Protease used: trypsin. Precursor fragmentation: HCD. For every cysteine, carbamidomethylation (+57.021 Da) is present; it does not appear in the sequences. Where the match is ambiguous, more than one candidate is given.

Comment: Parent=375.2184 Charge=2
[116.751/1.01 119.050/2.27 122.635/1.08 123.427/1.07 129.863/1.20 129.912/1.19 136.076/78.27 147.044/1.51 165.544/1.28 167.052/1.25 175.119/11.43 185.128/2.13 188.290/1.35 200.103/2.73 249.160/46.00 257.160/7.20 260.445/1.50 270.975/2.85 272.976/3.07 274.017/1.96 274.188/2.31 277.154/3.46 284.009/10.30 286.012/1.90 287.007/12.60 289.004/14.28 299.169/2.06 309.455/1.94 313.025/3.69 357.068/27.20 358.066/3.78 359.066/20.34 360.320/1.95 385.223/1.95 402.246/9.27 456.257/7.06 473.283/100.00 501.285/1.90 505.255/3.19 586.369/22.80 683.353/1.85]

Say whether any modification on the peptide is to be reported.
Modifications to report: none.

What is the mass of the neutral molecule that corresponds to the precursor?
By the relation M = (m/z − 1.00728) × 2, M is 748.422 Da.

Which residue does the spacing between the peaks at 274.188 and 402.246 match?
Gap of 128.058 observed, consistent with residue mass 128.059 for glutamine (Q).

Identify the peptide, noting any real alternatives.
YLAQVR (confidence 99%)

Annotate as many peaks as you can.
136.076: Imm-Y, 175.119: y1, 185.128: internal LA, 200.103: internal AQ, 249.160: a2, 257.160: y2-NH3, 274.188: y2, 277.154: b2, 299.169: internal AQV, 385.223: y3-NH3, 402.246: y3, 456.257: y4-NH3, 473.283: y4, 586.369: y5

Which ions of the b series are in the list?
b2.